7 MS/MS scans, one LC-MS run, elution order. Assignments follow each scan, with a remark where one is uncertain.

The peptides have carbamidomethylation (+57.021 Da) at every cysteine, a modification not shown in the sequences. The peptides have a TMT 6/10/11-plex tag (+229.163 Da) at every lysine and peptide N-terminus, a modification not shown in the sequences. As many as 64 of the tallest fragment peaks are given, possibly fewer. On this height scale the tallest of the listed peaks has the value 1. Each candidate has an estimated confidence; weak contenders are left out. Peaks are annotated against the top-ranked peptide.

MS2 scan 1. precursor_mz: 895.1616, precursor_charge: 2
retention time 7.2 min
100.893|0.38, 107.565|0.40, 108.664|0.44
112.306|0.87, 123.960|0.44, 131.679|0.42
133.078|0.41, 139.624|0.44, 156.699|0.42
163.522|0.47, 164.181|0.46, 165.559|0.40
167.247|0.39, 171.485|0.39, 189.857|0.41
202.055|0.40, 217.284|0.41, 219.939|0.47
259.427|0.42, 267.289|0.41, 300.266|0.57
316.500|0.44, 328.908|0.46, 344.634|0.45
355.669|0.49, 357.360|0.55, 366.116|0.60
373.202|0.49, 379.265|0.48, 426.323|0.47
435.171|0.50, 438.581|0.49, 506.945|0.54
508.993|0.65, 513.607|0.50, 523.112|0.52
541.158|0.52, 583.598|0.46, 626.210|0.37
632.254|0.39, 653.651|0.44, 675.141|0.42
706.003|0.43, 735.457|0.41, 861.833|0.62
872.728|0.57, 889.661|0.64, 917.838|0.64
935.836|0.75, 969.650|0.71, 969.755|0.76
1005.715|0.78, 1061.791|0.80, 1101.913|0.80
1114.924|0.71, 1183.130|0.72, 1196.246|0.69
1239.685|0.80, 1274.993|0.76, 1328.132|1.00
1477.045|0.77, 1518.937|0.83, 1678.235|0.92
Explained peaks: none
Peptide call: unassigned

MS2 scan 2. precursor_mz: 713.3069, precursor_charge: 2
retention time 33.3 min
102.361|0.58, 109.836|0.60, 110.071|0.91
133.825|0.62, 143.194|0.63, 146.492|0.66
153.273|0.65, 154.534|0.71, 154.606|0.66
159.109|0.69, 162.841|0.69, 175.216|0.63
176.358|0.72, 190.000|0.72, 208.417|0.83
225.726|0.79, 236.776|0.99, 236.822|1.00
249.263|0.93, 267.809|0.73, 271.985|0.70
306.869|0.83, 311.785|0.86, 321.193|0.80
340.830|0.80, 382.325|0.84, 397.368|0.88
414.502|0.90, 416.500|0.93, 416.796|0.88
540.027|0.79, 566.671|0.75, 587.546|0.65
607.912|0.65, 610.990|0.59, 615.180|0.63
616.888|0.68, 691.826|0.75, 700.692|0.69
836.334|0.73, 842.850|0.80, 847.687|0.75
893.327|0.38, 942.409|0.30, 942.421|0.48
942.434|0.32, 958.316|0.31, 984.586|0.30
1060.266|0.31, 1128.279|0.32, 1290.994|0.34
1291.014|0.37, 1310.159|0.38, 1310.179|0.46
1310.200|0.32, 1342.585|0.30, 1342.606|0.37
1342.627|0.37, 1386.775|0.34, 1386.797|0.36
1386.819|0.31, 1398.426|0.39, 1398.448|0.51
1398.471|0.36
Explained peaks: none
Peptide call: no peptide assigned

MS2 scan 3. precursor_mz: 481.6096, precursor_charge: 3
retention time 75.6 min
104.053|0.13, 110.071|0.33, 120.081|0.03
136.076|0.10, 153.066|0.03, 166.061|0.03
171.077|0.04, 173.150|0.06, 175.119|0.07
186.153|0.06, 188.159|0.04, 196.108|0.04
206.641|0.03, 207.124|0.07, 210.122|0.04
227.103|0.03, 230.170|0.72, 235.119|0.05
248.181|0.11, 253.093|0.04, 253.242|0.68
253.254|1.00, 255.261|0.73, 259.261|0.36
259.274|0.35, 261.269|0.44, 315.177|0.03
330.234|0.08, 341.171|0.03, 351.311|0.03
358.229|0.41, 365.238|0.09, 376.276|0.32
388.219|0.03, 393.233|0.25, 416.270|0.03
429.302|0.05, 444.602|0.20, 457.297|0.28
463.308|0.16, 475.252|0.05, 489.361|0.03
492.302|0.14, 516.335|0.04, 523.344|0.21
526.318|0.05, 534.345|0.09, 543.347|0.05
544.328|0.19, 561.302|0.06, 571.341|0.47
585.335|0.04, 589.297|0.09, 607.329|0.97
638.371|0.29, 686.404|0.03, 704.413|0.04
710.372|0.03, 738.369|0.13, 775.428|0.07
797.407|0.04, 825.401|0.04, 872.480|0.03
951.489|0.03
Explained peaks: 110.071 is Imm-H, 120.081 is Imm-F, 230.170 is cleaved tag, 330.234 is a1, 358.229 is b1, 376.276 is y1, 388.219 is y4++, 429.302 is a2, 457.297 is b2, 523.344 is y2, 543.347 is a3, 571.341 is b3, 638.371 is y3, 775.428 is y4, 872.480 is y5
Peptide call: QVNPHDFK
Posterior probability: 98%

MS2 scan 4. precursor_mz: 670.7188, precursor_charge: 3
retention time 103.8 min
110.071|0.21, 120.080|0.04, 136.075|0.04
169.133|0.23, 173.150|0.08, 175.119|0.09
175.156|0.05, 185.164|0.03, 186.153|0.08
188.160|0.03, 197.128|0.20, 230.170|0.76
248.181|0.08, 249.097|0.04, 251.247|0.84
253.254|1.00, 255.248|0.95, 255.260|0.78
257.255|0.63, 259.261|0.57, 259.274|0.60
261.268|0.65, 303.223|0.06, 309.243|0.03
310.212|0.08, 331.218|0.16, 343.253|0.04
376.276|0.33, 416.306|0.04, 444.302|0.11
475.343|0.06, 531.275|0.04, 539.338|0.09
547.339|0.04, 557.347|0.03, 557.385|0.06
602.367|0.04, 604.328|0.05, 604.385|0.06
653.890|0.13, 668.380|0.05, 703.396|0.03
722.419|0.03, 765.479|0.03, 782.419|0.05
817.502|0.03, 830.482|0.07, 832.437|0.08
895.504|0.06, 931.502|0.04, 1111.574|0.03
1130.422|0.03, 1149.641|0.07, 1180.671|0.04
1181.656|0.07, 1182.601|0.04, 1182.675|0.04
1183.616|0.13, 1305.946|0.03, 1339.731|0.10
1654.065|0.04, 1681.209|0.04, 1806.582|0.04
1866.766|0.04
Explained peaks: none
Peptide call: no peptide assigned

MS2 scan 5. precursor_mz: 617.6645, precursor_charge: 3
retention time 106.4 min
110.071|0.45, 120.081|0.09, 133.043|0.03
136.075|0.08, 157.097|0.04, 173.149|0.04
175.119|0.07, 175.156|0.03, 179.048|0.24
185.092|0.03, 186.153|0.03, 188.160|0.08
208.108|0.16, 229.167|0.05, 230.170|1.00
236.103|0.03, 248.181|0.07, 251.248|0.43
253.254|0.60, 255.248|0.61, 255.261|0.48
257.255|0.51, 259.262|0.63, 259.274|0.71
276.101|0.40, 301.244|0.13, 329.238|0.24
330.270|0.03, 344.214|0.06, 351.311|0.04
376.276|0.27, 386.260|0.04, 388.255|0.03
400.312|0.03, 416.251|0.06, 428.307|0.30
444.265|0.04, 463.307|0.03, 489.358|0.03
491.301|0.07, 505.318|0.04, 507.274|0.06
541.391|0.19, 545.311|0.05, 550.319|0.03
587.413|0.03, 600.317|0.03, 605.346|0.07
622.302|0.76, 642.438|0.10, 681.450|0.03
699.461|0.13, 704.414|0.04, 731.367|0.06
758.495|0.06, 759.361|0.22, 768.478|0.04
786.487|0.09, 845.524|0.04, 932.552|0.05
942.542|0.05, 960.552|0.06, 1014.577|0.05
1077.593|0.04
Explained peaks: 110.071 is Imm-H, 120.081 is Imm-F, 136.075 is Imm-Y, 230.170 is cleaved tag, 344.214 is b1, 376.276 is y1, 491.301 is y2, 507.274 is b2, 605.346 is y3, 622.302 is b3, 704.414 is y4, 731.367 is a4, 759.361 is b4
Peptide call: NYDHLFQVNDK
Posterior probability: 85%

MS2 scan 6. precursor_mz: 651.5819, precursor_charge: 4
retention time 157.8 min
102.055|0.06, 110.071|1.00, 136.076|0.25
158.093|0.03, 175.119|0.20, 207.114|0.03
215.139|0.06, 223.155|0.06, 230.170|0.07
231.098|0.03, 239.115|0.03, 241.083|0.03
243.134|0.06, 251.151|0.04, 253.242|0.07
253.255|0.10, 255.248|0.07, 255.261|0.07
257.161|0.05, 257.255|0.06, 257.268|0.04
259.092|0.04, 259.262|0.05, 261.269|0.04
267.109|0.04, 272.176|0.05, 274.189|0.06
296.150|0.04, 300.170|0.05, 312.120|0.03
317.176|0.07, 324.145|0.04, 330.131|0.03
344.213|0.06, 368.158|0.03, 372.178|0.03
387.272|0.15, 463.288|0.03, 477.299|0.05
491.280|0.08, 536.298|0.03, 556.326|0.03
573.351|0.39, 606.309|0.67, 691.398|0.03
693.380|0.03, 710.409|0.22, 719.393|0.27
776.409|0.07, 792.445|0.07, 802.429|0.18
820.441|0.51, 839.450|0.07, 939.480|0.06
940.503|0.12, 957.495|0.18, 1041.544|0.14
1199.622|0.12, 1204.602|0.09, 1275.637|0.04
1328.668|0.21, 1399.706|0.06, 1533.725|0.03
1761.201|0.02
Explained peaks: none
Peptide call: no peptide assigned

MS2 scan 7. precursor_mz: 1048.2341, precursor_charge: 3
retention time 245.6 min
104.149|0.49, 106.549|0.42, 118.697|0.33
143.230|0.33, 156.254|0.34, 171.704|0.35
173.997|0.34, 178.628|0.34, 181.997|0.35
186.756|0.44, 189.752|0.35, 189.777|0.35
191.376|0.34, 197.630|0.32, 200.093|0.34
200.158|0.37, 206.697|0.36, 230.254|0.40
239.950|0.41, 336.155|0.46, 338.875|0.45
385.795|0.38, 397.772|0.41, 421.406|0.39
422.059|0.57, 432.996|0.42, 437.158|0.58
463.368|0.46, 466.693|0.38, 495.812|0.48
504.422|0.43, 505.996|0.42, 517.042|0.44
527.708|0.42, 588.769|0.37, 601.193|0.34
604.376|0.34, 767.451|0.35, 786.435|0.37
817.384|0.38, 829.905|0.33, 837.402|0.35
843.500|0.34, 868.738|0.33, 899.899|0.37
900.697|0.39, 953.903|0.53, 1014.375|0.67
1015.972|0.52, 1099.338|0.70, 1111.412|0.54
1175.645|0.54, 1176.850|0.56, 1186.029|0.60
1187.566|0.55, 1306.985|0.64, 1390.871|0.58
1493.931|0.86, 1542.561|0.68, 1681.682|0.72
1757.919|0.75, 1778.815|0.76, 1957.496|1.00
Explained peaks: none
Peptide call: unidentified

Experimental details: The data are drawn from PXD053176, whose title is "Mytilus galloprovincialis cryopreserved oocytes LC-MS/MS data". Sampled organism(s): Mytilus galloprovincialis. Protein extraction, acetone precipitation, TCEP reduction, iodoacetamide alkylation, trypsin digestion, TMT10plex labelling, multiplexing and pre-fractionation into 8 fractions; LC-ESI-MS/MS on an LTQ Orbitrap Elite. Sample details: material: oocytes; multiplexed conditions: seawater control, DMSO 1.5 M, ethylene glycol 1.5 M, each cryoprotectant with flash freezing or monitored slow freezing; fraction: 5. Proteolytic enzyme: trypsin. Instrument for these spectra: LTQ Orbitrap Elite.